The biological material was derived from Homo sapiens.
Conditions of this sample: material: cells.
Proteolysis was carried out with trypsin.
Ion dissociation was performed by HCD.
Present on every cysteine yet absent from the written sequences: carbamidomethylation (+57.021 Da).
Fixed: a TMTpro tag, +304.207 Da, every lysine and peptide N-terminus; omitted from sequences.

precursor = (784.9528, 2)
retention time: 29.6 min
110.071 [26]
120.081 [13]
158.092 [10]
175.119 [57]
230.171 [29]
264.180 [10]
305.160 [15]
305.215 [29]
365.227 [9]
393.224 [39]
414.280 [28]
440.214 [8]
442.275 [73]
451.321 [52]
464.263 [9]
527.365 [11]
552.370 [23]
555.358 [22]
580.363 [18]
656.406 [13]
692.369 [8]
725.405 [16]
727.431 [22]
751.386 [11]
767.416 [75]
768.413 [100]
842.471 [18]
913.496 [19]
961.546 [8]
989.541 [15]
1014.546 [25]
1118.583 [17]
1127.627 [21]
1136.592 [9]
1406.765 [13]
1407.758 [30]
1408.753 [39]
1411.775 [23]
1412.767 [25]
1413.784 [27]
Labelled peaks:
442.28: b1
451.32: y1
305.22: tag ion
414.28: a1
110.07: imm H
1014.55: y6
727.43: y3
555.36: b2
1127.63: y7
913.50: y5
580.36: y2
842.47: b5
1118.58: b7
989.54: b6
656.41: b3
120.08: imm F
527.37: a2
961.55: a6
Best match: HLTGEFEK (confidence 0.99)
Modifications: only the fixed ones; Chemical formula: C59[13C]14H115N13[15N]4O20; Intensity explained: 42%; Cleavages seen: 6 of 7; Source protein: GTP-binding nuclear protein Ran (RAN, P62826); Protein positions: 30-37; Residues the ladder does not order: G4-E5